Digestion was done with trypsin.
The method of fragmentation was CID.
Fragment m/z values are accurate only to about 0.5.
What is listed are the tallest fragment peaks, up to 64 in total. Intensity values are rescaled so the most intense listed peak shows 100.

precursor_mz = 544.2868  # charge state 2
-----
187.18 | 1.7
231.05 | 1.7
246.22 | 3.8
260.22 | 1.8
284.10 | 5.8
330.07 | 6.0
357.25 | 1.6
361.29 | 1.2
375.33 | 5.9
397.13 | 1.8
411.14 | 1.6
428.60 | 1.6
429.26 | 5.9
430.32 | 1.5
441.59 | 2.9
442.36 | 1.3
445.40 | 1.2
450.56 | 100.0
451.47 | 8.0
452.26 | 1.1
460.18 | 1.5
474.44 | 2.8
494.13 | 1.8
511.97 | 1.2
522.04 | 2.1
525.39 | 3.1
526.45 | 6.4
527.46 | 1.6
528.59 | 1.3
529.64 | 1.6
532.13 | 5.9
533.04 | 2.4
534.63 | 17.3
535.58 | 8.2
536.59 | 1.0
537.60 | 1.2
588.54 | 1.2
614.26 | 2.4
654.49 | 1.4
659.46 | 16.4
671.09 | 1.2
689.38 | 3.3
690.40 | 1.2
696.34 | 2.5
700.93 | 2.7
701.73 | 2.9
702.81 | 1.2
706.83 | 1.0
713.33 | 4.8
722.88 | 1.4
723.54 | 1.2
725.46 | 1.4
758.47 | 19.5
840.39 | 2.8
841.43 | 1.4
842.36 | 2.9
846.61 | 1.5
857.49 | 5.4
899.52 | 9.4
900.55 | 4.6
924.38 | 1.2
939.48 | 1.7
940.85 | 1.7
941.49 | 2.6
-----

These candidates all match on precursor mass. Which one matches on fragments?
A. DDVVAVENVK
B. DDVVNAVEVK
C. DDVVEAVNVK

B.

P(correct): 99%
Matched peaks:
m/z 246.22: y2
m/z 330.07: b3
m/z 375.33: y3
m/z 429.26: b4
m/z 430.32: b4 isotope
m/z 474.44: y4
m/z 525.39: b5-18
m/z 614.26: b6
m/z 659.46: y6
m/z 696.34: b7-17
m/z 713.33: b7
m/z 758.47: y7
m/z 840.39: y8-17
m/z 841.43: y8-17 isotope
m/z 842.36: b8
m/z 857.49: y8
m/z 941.49: b9